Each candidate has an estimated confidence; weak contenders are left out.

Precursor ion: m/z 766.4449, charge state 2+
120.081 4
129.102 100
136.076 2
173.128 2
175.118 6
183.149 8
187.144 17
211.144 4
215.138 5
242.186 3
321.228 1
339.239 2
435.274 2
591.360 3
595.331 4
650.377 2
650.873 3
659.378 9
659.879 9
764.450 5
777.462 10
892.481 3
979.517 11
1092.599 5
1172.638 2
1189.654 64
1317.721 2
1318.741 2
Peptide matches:
* TLKPISDSVGVFLR 0.99
Elemental formula: C70H118N18O20
Precursor error: -1.1 ppm
Observed mass: 1530.875 Da
Residues the ladder does not order: T1-L2, S8-V9, G10-V11, F12-L13
Ion assignments:
m/z 120.081: Imm-F
m/z 175.118: y1
m/z 183.149: int. PI-CO
m/z 187.144: a2
m/z 211.144: int. PI
m/z 215.138: b2
m/z 242.186: int. LK
m/z 339.239: int. LKP
m/z 435.274: y3
m/z 591.360: y5
m/z 595.331: y11^2
m/z 650.377: y12-H2O^2
m/z 650.873: y12-H2O^2+i
m/z 659.378: y12^2
m/z 659.879: y12^2+i
m/z 777.462: y7
m/z 892.481: y8
m/z 979.517: y9
m/z 1092.599: y10
m/z 1172.638: y11-NH3
m/z 1189.654: y11

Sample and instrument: Sample from Homo sapiens. Recorded for this sample: run type: fraction series; strain: HCCLM3; material: cells; health: hepatocellular carcinoma; method: Q Exactive, data-dependent LC-MS/MS. Fragmented by HCD.